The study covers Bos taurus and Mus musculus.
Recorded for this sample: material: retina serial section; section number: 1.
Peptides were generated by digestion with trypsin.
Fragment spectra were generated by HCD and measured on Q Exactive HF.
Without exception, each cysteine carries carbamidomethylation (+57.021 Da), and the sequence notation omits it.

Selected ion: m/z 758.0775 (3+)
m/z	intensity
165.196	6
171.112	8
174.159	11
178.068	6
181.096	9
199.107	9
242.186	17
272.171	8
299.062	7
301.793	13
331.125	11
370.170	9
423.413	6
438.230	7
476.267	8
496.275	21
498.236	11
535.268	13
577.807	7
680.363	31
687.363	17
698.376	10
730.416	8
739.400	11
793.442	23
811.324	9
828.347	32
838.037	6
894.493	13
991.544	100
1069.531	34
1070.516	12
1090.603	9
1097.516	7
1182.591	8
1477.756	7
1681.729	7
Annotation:
mz,ion
476.267,y4
680.363,y6 +GF
793.442,y7 +I
894.493,y8 +T
991.544,y9 +P
496.275,y9(2+)
1090.603,y10 +V
242.186,b2 +LK
739.400,b7
1069.531,b10 +SQD
535.268,b10(2+)
1182.591,b11 +I
171.112,internal IG
181.096,internal PT-H2O
199.107,internal PT
331.125,internal SQD
370.170,internal PSNA
Interpretation: LKPSNAQSQDIVPTIGFSIEK - probable
Molecular formula: C101H166N26O33
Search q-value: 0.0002
Source protein: ADP-ribosylation factor-like protein 6 (Arl6, O88848)
Location: 37-57
Protein's organism: Mus musculus
Measured neutral mass: 2271.211 Da